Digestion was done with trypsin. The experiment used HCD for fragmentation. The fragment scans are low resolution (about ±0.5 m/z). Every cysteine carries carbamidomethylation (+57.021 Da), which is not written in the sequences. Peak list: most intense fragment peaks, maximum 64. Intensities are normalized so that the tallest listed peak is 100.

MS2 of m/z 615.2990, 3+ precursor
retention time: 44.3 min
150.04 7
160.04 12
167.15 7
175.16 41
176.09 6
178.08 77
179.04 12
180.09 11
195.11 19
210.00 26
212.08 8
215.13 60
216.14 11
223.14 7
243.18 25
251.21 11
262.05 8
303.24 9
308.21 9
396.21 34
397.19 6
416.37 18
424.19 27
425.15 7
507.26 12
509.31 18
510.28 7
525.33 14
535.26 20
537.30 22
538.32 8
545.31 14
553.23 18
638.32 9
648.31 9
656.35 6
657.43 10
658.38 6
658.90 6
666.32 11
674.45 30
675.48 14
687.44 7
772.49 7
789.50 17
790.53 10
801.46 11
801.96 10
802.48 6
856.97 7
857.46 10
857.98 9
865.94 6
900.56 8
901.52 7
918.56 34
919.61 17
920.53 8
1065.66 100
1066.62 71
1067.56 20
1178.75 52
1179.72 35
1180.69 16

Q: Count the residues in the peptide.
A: 16 residues in total.

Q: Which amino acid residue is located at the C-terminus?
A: Arginine [R].

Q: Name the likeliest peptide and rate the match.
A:
* IEGGDGHLFEDEEIKR [confident, 99%]

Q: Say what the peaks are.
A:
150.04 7 [unassigned]
160.04 12 [unassigned]
167.15 7 [unassigned]
175.16 41 [y1]
176.09 6 [unassigned]
178.08 77 [unassigned]
179.04 12 [unassigned]
180.09 11 [unassigned]
195.11 19 [unassigned]
210.00 26 [unassigned]
212.08 8 [unassigned]
215.13 60 [a2]
216.14 11 [unassigned]
223.14 7 [unassigned]
243.18 25 [b2]
251.21 11 [unassigned]
262.05 8 [unassigned]
303.24 9 [y2]
308.21 9 [unassigned]
396.21 34 [unassigned]
397.19 6 [unassigned]
416.37 18 [y3]
424.19 27 [unassigned]
425.15 7 [unassigned]
507.26 12 [unassigned]
509.31 18 [unassigned]
510.28 7 [unassigned]
525.33 14 [unassigned]
535.26 20 [unassigned]
537.30 22 [unassigned]
538.32 8 [unassigned]
545.31 14 [y4]
553.23 18 [unassigned]
638.32 9 [a7]
648.31 9 [b7-18]
656.35 6 [y5-18]
657.43 10 [y5-17]
658.38 6 [unassigned]
658.90 6 [unassigned]
666.32 11 [b7]
674.45 30 [y5]
675.48 14 [y5 iso1]
687.44 7 [unassigned]
772.49 7 [y6-17]
789.50 17 [y6]
790.53 10 [y6 iso1]
801.46 11 [y14(2+)]
801.96 10 [unassigned]
802.48 6 [unassigned]
856.97 7 [y15-18(2+)]
857.46 10 [unassigned]
857.98 9 [unassigned]
865.94 6 [y15(2+)]
900.56 8 [y7-18]
901.52 7 [unassigned]
918.56 34 [y7]
919.61 17 [y7 iso1]
920.53 8 [unassigned]
1065.66 100 [y8]
1066.62 71 [y8 iso1]
1067.56 20 [unassigned]
1178.75 52 [y9]
1179.72 35 [y9 iso1]
1180.69 16 [unassigned]

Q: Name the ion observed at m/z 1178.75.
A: m/z 1178.75: y9, the last 9 residues (LFEDEEIKR), charge 1+.

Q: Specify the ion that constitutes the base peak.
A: m/z: 1065.66 | Ion: y8 | Description: the last 8 residues (FEDEEIKR), charge 1+